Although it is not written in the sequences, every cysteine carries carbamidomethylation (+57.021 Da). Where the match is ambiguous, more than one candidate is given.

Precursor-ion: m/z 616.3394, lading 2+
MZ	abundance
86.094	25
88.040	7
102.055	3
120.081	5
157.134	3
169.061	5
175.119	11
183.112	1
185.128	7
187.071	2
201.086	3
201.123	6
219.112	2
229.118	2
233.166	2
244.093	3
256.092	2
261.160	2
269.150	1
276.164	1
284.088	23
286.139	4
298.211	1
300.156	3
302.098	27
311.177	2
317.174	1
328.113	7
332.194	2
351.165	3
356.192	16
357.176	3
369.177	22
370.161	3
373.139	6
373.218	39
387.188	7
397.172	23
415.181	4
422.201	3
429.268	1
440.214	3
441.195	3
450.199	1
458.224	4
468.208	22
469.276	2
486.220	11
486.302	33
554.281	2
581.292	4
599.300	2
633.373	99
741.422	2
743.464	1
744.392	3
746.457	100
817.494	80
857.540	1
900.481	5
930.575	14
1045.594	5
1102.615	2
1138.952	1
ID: EGDLALFLPTR
Confidence: confident, 99%
Other candidates: none found
Modifications: none
Chemical formula: C56H90N14O17
Calculated mass: 1230.6608 Da
Error: +2.8 ppm
Intensity explained: 88%
Backbone bonds with an ion: 10 of 10
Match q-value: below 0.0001
From protein: Autophagy-related protein 11 (SMACR_04225, A0A8S8ZU56)
Protein's organism: Sordaria macrospora
Neutral mass: 1230.664 Da
Peaks accounted for: Imm-L/I 86.094, Imm-D 88.040, a1 102.055, Imm-F 120.081, LA-CO internal 157.134, b2-H2O 169.061, y1 175.119, LA internal 185.128, b2 187.071, DL-CO internal 201.123, DL internal 229.118, LF-CO internal 233.166, LF internal 261.160, y2 276.164, b3-H2O 284.088, GDL internal 286.139, LAL internal 298.211, DLA internal 300.156, b3 302.098, ALF internal 332.194, y3-NH3 356.192, GDLA internal 357.176, y3 373.218, a4 387.188, b4-H2O 397.172, b4 415.181, a5 458.224, b5-H2O 468.208, y4-NH3 469.276, b5 486.220, y4 486.302, b6-H2O 581.292, b6 599.300, y5 633.373, y6 746.457, y7 817.494, y8 930.575, y9 1045.594, y10 1102.615

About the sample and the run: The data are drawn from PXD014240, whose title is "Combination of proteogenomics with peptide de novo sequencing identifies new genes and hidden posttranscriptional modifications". Sampled organism(s): Sordaria macrospora. Conditions of this sample: strain: R19027 (wild type); genotype: wild type; genome: PRJNA391581; material: mycelium; time: 7 days; medium: BMM liquid medium; method: trypsin digestion, pH 8. Digested with trypsin.